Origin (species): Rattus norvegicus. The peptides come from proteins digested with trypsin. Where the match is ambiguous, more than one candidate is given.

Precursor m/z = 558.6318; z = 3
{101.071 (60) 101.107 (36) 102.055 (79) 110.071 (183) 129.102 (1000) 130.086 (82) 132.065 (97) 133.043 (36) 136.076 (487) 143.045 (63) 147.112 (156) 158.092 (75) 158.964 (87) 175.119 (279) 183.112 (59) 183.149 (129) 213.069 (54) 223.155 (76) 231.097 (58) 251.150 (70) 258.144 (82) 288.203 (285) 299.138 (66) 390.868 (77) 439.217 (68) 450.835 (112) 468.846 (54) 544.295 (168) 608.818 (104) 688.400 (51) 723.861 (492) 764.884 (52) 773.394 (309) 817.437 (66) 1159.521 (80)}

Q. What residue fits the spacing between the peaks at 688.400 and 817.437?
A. A gap of 129.037 fits glutamate (E), residue mass 129.043.

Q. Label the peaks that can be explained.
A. 175.12 [y1 +R], 288.20 [y2 +L], 688.40 [y6], 817.44 [y7 +E], 544.30 [y9++ +NR], 608.82 [y10++ +E], 723.86 [y12++ +TE], 773.39 [y13++ +V], 158.09 [y1-NH3], 764.88 [y13-NH3++], 101.11 [a1], 102.06 [imm E]

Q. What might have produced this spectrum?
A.
#1 KVTEENRELASELR [very strong, 99%]

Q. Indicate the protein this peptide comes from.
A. Thrombospondin-1 (Thbs1, A0A0G2JV24), residues 301 to 314.